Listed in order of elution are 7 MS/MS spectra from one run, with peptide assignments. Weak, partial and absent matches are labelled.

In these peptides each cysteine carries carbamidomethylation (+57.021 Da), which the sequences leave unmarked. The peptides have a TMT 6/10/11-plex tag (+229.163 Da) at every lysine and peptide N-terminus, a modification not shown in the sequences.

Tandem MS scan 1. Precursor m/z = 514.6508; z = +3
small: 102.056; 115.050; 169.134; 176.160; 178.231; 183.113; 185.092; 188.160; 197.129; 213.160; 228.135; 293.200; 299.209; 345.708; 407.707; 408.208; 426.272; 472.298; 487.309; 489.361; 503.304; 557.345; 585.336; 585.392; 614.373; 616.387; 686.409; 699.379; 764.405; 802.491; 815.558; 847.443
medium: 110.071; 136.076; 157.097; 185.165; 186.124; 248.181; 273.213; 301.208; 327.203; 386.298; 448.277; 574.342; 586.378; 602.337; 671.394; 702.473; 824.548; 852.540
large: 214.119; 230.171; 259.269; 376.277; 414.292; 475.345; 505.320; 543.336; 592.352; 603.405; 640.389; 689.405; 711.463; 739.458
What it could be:
1) ALEPVIPSEK selected as M+1 (99%)
Modifications: only the fixed ones; Bonds covered: 9 of 9
Annotated peaks:
543.336 → b3
689.405 → y4
739.458 → b5
592.352 → y3
376.277 → y1
640.389 → b4
711.463 → a5
230.171 → whole tag
414.292 → b2
505.320 → y2
301.208 → b1
852.540 → b6
273.213 → a1
157.097 → PS-CO internal
671.394 → y4-H2O
574.342 → y3-H2O
386.298 → a2
185.165 → VI-CO internal
824.548 → a6
185.092 → PS internal
213.160 → VI internal
169.134 → PV-CO internal
487.309 → y2-H2O
802.491 → y5
102.056 → imm E
197.129 → PV internal

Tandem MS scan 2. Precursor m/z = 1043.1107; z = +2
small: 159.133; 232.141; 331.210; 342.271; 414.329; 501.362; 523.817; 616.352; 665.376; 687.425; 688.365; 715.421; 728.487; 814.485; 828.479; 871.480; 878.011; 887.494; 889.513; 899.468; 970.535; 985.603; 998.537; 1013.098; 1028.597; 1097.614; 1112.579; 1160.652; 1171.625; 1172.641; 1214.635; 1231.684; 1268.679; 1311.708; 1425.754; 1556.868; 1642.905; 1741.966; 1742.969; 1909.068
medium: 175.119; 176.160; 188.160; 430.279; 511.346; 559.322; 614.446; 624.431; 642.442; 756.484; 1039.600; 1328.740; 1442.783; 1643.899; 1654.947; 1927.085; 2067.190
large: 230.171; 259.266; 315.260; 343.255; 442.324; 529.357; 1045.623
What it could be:
1) IVSINPADKEEVVGR selected as M+1 (99%)
Modifications: only the fixed ones; Bonds covered: 14 of 14
Annotated peaks:
230.171 → whole tag
1045.623 → y7
343.255 → b1
529.357 → b3
315.260 → a1
442.324 → b2
1328.740 → y10
756.484 → b5
559.322 → y5
642.442 → b4
1643.899 → y13 M+1
430.279 → y4
511.346 → b3-H2O
614.446 → a4
1442.783 → y11
1654.947 → b11
175.119 → y1
624.431 → b4-H2O
1039.600 → b8
899.468 → PADKEE internal
1742.969 → y14 M+1
1028.597 → y7-NH3
501.362 → a3
1425.754 → y11-NH3
414.329 → a2
616.352 → y9²⁺
715.421 → KEEV internal
331.210 → y3
728.487 → a5
1311.708 → y10-NH3
1741.966 → y14
232.141 → y2
871.480 → y14²⁺
1231.684 → y9
1642.905 → y13
1160.652 → y8
688.365 → y6

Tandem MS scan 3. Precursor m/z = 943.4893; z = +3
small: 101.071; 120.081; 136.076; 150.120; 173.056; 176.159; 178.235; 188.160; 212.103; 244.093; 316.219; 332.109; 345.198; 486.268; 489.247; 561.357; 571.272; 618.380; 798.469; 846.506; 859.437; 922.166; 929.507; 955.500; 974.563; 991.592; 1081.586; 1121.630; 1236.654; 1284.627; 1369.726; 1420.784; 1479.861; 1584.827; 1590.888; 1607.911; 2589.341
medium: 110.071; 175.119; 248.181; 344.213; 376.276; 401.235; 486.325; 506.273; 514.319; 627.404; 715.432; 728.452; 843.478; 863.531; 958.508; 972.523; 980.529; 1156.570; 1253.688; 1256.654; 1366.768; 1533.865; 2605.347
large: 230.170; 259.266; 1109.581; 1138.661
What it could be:
1) NGLLTDDM[+15.9949]DQLLDFQKPYAR selected as M+1 (95%)
Modifications: oxidation on M8; Bonds covered: 16 of 19
Annotated peaks:
230.170 → whole tag
1138.661 → y7
514.319 → b3
627.404 → b4
958.508 → b7
506.273 → y4
843.478 → b6
401.235 → b2
1253.688 → y8
486.325 → a3
175.119 → y1
1156.570 → b9-CH4SO
344.213 → b1
1366.768 → y9
863.531 → y5
728.452 → b5
1590.888 → y11-NH3
1607.911 → y11
991.592 → y6
120.081 → imm F
1479.861 → y10
1284.627 → b10-CH4SO
489.247 → y4-NH3
618.380 → KPY internal
136.076 → imm Y
316.219 → a1
332.109 → TDD internal
846.506 → y5-NH3
101.071 → imm Q
1121.630 → y7-NH3
974.563 → y6-NH3
1236.654 → y8-NH3

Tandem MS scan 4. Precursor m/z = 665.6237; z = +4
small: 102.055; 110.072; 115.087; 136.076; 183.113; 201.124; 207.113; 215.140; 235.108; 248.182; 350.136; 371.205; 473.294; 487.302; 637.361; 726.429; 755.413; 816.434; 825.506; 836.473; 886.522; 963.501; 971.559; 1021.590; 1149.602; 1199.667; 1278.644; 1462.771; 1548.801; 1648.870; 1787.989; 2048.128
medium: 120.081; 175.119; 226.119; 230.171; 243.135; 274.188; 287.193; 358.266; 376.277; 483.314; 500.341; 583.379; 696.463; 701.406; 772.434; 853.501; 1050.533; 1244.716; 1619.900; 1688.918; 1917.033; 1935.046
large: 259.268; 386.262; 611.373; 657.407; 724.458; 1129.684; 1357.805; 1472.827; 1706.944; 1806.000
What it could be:
1) GVPQIEVSFDIDKN[+0.9840]GIVNVR selected as M+1 (90%)
Modifications: deamidation on N14; Bonds covered: 17 of 19
Annotated peaks:
611.373 → b4
386.262 → b2
657.407 → y6
1706.944 → y13
1129.684 → y8
1357.805 → y10
1472.827 → y11
1806.000 → y14
724.458 → b5
1619.900 → y12
853.501 → b6
230.171 → whole tag
1244.716 → y9
583.379 → a4
772.434 → y7
358.266 → a2
1935.046 → y15
120.081 → imm F
226.119 → PQ internal
175.119 → y1
696.463 → a5
1917.033 → y15-H2O
274.188 → y2
701.406 → DIDK internal
483.314 → b3
1688.918 → y13-H2O
287.193 → b1
243.135 → IE internal
473.294 → DK internal
207.113 → SF-CO internal
2048.128 → y16
350.136 → SFD internal
102.055 → imm E
836.473 → b6-NH3
825.506 → a6
755.413 → y7-NH3
371.205 → y3-NH3
487.302 → y4
1787.989 → y14-H2O
215.140 → IE-CO internal
1021.590 → b8-H2O
235.108 → SF internal

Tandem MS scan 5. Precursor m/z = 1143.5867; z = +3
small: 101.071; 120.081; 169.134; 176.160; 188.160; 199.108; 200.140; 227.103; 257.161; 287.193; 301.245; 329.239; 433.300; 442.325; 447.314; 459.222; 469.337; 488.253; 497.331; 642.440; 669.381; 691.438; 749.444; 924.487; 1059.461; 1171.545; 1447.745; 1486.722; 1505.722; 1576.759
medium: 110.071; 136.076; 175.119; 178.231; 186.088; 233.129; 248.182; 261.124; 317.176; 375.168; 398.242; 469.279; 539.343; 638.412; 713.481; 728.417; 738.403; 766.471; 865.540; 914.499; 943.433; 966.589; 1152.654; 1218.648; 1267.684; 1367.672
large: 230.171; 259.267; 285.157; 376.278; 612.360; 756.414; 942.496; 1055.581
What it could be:
1) GPIDGSWIYTQPEPYNIN[+0.9840]GETVQVYK selected as M+1 (85%)
2) GPIDGSWIYTQPEPYN[+0.9840]IN[+0.9840]GETVQVYK (5%)
Modifications: deamidation on N18; Bonds covered: 17 of 25
Annotated peaks (best match):
230.171 → whole tag
942.496 → b7
612.360 → b4
756.414 → b6
376.278 → y1
1055.581 → b8
539.343 → y2
914.499 → a7
375.168 → PYN internal
136.076 → imm Y
1267.684 → y9
766.471 → y4
1152.654 → y8
1218.648 → b9
638.412 → y3
738.403 → b6-H2O
728.417 → a6
865.540 → y5
966.589 → y6
497.331 → b3
488.253 → PYNI internal
669.381 → b5
287.193 → b1
1447.745 → b11
924.487 → b7-H2O
101.071 → imm Q
749.444 → y4-NH3
469.337 → a3

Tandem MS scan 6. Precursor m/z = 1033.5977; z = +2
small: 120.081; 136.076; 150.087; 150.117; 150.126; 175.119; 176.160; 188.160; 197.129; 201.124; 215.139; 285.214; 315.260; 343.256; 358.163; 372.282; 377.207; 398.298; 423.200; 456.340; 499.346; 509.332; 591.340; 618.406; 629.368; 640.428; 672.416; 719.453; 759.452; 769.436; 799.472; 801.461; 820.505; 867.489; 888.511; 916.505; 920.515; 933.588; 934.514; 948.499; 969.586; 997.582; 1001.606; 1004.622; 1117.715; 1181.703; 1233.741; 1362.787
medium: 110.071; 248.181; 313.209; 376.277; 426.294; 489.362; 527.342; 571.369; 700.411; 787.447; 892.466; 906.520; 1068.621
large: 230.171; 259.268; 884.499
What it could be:
1) M[+15.9949]ITIEDIALTTEIK selected as M+1 (90%)
Modifications: oxidation on M1; Bonds covered: 10 of 13
Annotated peaks:
230.171 → whole tag
884.499 → b6-CH4SO
376.277 → y1
527.342 → b3-CH4SO
489.362 → y2
1068.621 → b8-CH4SO
426.294 → b2-CH4SO
820.505 → y5
377.207 → b1
719.453 → y4
948.499 → b6
640.428 → b4-CH4SO
618.406 → y3
997.582 → b7-CH4SO
1004.622 → y7
1117.715 → y8
933.588 → y6
591.340 → b3
1181.703 → b9-CH4SO

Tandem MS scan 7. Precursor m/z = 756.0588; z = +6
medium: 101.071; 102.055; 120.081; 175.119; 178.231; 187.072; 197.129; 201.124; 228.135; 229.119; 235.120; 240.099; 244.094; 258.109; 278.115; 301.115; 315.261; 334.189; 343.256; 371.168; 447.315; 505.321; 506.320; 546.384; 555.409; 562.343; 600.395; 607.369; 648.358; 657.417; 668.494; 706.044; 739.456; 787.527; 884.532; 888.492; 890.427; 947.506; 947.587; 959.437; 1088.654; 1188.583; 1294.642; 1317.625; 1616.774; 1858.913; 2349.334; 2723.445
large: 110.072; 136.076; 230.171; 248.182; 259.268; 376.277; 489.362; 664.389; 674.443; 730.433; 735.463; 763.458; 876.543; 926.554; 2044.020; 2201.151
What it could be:
1) LYTGVLAGEQEYNFVPHVTVGQNLSDDEHSDVLGQLK selected as M+1 (55%)
2) LYTGVLAGEQEYN[+0.9840]FVPHVTVGQNLSDDEHSDVLGQLK (15%)
3) LYTGVLAGEQEYNFVPHVTVGQN[+0.9840]LSDDEHSDVLGQLK (10%)
4) something else (20%)
Annotated peaks (best match):
376.277 → y1
763.458 → b5
664.389 → b4
230.171 → whole tag
489.362 → y2
136.076 → imm Y
876.543 → b6
674.443 → y4
735.463 → a5
110.072 → imm H
343.256 → b1
120.081 → imm F
506.320 → b2
787.527 → y5
258.109 → AGE internal
657.417 → y4-NH3
607.369 → b3
101.071 → imm Q
947.587 → b7
1088.654 → y8
240.099 → AGE-H2O internal
102.055 → imm E
600.395 → y3-NH3
315.261 → a1
334.189 → VPH internal

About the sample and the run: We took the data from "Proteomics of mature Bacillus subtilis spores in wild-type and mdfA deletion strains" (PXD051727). The specimen is from Bacillus subtilis PY79. Sample details: strain: PY79; material: mature spores; extract: high pH reversed-phase peptide fraction; fraction: 4. Digestion was done with trypsin. Data were collected on Orbitrap Fusion.